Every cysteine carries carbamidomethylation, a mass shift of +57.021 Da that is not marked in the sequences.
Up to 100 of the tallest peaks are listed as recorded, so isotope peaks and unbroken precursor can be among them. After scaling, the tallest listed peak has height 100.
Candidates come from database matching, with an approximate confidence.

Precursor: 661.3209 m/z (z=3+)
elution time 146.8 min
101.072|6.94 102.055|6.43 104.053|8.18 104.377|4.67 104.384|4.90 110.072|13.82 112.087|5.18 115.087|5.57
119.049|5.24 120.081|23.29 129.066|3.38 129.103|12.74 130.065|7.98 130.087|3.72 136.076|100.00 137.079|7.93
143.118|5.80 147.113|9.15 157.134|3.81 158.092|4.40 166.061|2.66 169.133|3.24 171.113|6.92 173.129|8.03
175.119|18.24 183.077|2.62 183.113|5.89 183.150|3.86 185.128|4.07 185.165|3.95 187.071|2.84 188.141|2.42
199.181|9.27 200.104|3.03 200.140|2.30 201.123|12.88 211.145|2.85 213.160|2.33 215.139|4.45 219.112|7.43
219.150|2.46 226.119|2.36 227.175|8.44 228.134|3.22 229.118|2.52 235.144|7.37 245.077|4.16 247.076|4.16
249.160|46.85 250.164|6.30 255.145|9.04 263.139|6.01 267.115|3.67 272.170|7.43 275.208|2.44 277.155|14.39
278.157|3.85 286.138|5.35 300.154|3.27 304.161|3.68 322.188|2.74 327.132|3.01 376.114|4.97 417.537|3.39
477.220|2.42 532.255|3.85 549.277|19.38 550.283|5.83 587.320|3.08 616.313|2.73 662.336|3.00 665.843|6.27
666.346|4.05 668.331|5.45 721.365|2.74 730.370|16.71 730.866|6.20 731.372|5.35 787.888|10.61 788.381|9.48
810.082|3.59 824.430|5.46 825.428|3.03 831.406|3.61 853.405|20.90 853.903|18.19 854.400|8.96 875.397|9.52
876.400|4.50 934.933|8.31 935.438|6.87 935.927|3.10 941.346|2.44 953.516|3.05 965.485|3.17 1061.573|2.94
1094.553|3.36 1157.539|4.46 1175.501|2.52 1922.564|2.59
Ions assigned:
102.055  Imm-E
104.053  Imm-M
112.087  Imm-R-17
136.076  Imm-Y
137.079  Imm-Y 13C
158.092  y1-17
173.129  int. SL-28
175.119  y1
183.113  int. SL-18
201.123  int. SL
229.118  int. EV
245.077  int. DE
247.076  int. MD
249.160  a2
250.164  a2 13C
255.145  y2-17
272.170  y2
277.155  b2
278.157  b2 13C
327.132  int. PND
532.255  y4-17
549.277  y4
550.283  y4 13C
616.313  y10^2+
665.843  y11^2+
666.346  y11^2+ 13C
721.365  y12-18^2+
730.370  y12^2+
730.866  y12^2+ 13C
731.372  y12^2+ 13C2
787.888  y13^2+
853.405  y14^2+
853.903  y14^2+ 13C
854.400  y14^2+ 13C2
875.397  y7
876.400  y7 13C
934.933  y15^2+
935.438  y15^2+ 13C
Best match: LYMDEVSLRPNDNYPR - 0.99
PTMs: none; Monoisotopic mass: 1980.9364 Da; Mass error: +2.3 ppm; Bond coverage: 10 of 15; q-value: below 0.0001; From protein: N-formylglutamate amidohydrolase (L490_1739, A0ABR4RFR1); Species: Bordetella bronchiseptica

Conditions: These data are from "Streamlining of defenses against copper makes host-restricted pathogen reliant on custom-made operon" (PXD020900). The sample was prepared from Bordetella bronchiseptica. Conditions of this sample: material: cells; medium: Stainer-Scholte medium. Proteins were proteolysed with trypsin. The instrument used was Q Exactive.